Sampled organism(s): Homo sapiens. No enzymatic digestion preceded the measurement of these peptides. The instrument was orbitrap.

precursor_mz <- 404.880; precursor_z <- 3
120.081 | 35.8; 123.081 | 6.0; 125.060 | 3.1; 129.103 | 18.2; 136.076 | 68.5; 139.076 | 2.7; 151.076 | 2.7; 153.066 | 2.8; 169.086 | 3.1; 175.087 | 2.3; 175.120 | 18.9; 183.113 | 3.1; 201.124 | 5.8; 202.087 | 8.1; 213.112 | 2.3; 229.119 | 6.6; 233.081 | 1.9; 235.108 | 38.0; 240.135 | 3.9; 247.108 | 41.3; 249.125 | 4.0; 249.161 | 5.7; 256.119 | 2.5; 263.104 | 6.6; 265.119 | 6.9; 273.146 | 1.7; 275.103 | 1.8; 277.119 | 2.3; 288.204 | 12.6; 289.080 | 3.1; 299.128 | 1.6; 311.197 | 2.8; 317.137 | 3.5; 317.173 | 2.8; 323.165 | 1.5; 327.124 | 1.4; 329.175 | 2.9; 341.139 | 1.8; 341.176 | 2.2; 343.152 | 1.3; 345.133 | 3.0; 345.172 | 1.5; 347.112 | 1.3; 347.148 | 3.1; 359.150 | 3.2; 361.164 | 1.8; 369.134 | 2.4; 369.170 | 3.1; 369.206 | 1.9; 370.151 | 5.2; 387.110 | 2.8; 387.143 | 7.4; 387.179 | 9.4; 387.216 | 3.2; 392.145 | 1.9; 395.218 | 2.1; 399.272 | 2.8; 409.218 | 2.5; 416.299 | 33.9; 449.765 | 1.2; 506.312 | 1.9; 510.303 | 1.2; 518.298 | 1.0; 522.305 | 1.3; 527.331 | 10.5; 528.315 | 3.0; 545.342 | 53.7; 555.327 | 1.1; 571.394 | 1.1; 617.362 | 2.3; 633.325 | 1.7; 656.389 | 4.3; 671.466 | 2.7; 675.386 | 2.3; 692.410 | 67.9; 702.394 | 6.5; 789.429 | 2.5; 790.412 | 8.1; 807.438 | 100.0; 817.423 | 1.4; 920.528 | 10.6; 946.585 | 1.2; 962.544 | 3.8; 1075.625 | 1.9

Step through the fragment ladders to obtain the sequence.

The precursor m/z of 404.880 at charge 3+ translates to a neutral mass of 1211.618 Da.

y ladder (C-terminus first), start = water + proton (19.018):
y1 175.120: +156.102 = R
y2 288.204: +113.084 = L/I
y3 416.299: +128.095 = K
y4 545.342: +129.043 = E
y5 692.410: +147.068 = F
y6 807.438: +115.028 = D
y7 920.528: +113.090 = L/I
MH+ - last y ion: 292.10 = possibly E + Y (order not shown)

Partial sequence: [gap 292.10]LDFEKLR. Any L could be I.

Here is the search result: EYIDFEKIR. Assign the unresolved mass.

EY weighs 292.106, for the gap of 292.10.
Whole peptide: calculated 1211.619 Da, measured 1211.618.

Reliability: confident, 99%
Labelled peaks:
807.438 → y6
136.076 → immonium Y
692.410 → y5
545.342 → y4
235.108 → int. DF-CO
120.081 → immonium F
416.299 → y3
175.120 → y1
288.204 → y2
920.528 → y7
527.331 → y4-H2O
790.412 → y6-NH3
265.119 → a2
229.119 → int. ID
263.104 → int. DF
201.124 → int. ID-CO
249.125 → int. FE-CO
528.315 → y4-NH3
399.272 → y3-NH3
789.429 → y6-H2O
675.386 → y5-NH3
277.119 → int. FE
395.218 → y6-H2O++
392.145 → int. DFE
275.103 → b2-H2O
518.298 → int. FEKI